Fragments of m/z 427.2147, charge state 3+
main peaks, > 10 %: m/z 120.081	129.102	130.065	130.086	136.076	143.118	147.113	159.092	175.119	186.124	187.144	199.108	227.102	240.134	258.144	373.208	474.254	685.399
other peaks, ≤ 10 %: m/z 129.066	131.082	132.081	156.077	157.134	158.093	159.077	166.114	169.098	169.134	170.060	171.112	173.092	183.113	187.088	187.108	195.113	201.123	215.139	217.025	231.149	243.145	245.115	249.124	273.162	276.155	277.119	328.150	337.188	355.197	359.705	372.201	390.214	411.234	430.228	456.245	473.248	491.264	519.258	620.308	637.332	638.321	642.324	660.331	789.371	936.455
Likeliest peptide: TGGKFEWTPEK
Reliability: firm, 99%
Modified residues: none
Calculated mass: 1278.6245 Da
Precursor neutral mass: 1278.622 Da
Termini: one end was not made by the enzyme
Fragment matches: imm(F) = 120.08, y1-H2O = 129.10, y1-NH3 = 130.09, a2 = 131.08, y1 = 147.11, b2 = 159.08, imm(W) = 159.09, y3^2 = 187.11, int(GGK) = 243.15, y2-H2O = 258.14, y2 = 276.16, int(TPE) = 328.15, y3-H2O = 355.20, y3 = 373.21, int(GGKF) = 390.21, y4-H2O = 456.25, b5-H2O = 473.25, y4 = 474.25, b5 = 491.26, b6 = 620.31, y5-H2O = 642.32, y5 = 660.33, y6 = 789.37, y7 = 936.46

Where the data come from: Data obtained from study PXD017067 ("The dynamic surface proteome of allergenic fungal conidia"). Recorded for this sample: organism: Alternaria alternata; material: resting conidia. The digest was prepared with trypsin. Recorded on Q Exactive.